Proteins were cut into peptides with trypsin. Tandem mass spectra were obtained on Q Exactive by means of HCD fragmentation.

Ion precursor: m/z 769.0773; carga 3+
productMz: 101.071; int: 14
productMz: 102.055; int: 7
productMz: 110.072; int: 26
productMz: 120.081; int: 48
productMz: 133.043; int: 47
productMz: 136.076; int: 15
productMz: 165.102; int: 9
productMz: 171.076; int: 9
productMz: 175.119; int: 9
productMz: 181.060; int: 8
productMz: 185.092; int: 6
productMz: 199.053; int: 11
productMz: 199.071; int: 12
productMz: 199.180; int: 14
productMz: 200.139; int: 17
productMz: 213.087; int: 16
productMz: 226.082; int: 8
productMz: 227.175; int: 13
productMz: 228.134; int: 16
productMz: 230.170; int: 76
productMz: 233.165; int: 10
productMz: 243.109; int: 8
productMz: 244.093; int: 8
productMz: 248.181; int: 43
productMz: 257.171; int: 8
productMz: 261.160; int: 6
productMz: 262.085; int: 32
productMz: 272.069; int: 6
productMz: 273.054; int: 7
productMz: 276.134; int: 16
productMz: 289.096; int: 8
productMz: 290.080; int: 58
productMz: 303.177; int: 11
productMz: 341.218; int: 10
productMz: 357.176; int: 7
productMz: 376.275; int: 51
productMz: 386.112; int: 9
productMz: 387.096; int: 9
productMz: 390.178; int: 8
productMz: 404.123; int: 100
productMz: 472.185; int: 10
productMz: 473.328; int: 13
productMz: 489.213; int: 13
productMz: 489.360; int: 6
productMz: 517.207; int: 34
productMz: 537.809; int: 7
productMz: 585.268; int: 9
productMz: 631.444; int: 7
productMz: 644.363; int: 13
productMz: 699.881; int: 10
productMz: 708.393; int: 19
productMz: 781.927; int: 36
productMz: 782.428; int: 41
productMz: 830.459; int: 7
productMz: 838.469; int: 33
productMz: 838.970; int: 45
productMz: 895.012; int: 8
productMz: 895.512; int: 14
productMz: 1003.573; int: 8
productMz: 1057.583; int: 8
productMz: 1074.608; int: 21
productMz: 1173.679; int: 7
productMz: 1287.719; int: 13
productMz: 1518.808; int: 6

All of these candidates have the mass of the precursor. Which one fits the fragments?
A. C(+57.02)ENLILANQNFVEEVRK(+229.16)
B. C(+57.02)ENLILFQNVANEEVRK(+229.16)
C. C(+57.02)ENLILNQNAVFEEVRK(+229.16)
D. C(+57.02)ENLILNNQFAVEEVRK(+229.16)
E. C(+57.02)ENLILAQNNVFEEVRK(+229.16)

It is B, C(+57.02)ENLILFQNVANEEVRK(+229.16). Matched b and y ions by option: 8 for A, 15 for B, 8 for C, 8 for D and 8 for E.

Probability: 99%
Matched peaks: immonium Q 101.071; immonium E 102.055; immonium F 120.081; a1+ 133.043; internal LI-CO 199.180; internal NL-CO 200.139; internal EN-H2O 226.082; internal LI 227.175; internal NL 228.134; tag ion 230.170; internal LF-CO 233.165; internal QN 243.109; internal EN 244.093; internal LF 261.160; a2+ 262.085; b2-H2O+ 272.069; internal FQ 276.134; b2+ 290.080; internal NLI 341.218; internal ENL 357.176; y1+ 376.275; b3-H2O+ 386.112; b3-NH3+ 387.096; internal FQN 390.178; b3+ 404.123; a4+ 489.213; b4+ 517.207; y7++ 537.809; y3+ 631.444; y9++ 644.363; y10-NH3++ 699.881; y10++ 708.393; y11++ 781.927; y11++ isotope 782.428; y12++ 838.469; y12++ isotope 838.970; y13++ 895.012; y13++ isotope 895.512; y6+ 1003.573; y7-NH3+ 1057.583; y7+ 1074.608; y8+ 1173.679; y9+ 1287.719